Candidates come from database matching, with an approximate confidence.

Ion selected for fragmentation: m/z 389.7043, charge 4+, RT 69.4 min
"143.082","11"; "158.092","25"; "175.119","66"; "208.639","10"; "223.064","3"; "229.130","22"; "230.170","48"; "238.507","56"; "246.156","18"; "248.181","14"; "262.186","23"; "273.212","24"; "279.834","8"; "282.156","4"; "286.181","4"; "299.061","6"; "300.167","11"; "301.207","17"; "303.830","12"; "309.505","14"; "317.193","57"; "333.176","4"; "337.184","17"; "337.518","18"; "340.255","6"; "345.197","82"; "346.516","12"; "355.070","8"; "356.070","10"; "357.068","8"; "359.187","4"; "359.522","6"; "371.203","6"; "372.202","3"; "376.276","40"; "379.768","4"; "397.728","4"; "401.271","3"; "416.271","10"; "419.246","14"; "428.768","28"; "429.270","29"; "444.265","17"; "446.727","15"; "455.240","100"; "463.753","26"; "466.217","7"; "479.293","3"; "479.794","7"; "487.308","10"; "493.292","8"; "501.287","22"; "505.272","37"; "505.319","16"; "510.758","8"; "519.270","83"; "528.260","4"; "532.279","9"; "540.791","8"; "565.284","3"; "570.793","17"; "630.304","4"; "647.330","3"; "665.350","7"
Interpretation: (tmt)-DVGHRDQMAAAR
Probability correct: 99%
Could also be: none
Calculated mass: 1554.7888 Da | Mass error: -0.5 ppm | Explained intensity: 55% | From protein: Catenin alpha-1 (CTNNA1, P35221) | Precursor neutral mass: 1554.788 Da | Residues whose order the peaks leave open: H4-R5, M8-A9
Peaks accounted for:
  175.119 y1+
  246.156 y2+
  317.193 y3+
  519.270 y5+
  647.330 y6+
  528.260 y9++
  345.197 b1+
  444.265 b2+
  501.287 b3+
  397.728 b5++
  455.240 b6++
  303.830 b6+++
  346.516 b7+++
  158.092 y1-NH3+
  229.130 y2-NH3+
  300.167 y3-NH3+
  371.203 y4-NH3+
  630.304 y6-NH3+
  446.727 b6-NH3++
  510.758 b7-NH3++
  416.271 a2+
  143.082 internal-AA
  466.217 internal-GHRD
  230.170 intact tag

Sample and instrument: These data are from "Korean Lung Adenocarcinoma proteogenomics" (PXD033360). The sample comes from Homo sapiens. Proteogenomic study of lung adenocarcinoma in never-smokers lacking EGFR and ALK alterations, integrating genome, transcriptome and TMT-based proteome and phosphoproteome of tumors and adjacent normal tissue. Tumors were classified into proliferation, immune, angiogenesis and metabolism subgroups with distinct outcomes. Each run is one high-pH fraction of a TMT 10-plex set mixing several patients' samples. Sample conditions: material: lung tissue; clinical group: never-smoker lung adenocarcinoma without EGFR or ALK alteration; extract: tryptic peptides, high-pH reversed-phase fraction, global proteome; fraction: 18. The proteins were cleaved with trypsin. Precursors were fragmented using HCD; instrument: Q Exactive.